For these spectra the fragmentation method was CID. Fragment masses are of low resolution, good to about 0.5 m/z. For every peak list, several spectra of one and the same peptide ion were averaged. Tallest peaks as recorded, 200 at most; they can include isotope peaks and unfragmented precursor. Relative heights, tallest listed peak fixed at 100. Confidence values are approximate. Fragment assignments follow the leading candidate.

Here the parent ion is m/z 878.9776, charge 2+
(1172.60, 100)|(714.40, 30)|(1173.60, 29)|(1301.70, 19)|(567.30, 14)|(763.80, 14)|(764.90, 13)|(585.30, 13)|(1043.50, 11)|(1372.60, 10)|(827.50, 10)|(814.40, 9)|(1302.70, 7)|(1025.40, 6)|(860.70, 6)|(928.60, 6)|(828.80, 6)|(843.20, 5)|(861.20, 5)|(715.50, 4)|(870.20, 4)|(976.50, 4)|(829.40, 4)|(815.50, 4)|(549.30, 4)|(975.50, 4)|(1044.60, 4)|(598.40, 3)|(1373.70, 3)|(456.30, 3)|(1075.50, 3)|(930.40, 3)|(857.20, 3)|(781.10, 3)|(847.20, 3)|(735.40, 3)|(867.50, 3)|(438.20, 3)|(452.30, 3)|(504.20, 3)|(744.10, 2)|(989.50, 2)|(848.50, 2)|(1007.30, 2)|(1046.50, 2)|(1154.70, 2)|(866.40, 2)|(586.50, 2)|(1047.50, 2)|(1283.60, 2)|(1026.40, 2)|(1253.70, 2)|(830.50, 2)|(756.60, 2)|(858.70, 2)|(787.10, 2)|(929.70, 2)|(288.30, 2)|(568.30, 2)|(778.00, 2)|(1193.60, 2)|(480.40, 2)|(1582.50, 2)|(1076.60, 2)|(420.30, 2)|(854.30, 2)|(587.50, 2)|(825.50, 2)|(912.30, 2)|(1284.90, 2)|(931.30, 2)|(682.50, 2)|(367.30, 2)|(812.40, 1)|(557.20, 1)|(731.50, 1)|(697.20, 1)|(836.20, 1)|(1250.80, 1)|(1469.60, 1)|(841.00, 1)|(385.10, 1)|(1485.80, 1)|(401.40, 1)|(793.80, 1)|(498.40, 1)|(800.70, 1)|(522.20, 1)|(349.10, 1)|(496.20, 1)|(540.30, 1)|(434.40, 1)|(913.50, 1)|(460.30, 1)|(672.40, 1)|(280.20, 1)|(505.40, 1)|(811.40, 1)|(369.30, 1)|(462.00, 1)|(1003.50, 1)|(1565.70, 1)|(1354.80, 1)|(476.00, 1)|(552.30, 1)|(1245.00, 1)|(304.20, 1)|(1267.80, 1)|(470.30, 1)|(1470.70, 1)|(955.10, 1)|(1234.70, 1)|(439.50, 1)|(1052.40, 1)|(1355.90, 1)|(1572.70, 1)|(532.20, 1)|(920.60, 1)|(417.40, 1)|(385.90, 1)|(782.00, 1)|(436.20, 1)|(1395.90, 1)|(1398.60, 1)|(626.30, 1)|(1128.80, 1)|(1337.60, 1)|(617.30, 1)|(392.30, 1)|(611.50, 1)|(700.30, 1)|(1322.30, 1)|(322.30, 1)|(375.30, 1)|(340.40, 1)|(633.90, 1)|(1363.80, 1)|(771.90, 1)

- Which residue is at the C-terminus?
  R, that is, arginine.

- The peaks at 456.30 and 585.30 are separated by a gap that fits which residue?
  The distance between the peaks is 129.00, which fits the residue mass of glutamate (E), 129.04.

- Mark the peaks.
  y4: 504.20
y6 +PI: 714.40
y7 +L: 827.50
y8 +T: 928.60
y9 +F: 1075.50
y10 +P: 1172.60
y11 +E: 1301.70
y12 +A: 1372.60
b5: 456.30
b6 +E: 585.30
b8 +PF: 829.40
b9 +T: 930.40
b10 +L: 1043.50
b12 +PI: 1253.70
y10-H2O: 1154.70
y11-H2O: 1283.60
b5-H2O: 438.20
b6-H2O: 567.30
y4 isotope: 505.40
b6-H2O isotope: 568.30
y6 isotope: 715.50
b8 isotope: 830.50
y8 isotope: 929.70
b9 isotope: 931.30
b10 isotope: 1044.60
y9 isotope: 1076.60
y10 isotope: 1173.60
y11 isotope: 1302.70
y12 isotope: 1373.70

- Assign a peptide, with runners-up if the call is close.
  {"SPSLAEPFTLPISEIR": "99%"}

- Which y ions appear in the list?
  y4, y6, y7, y8, y9, y10, y11 and y12.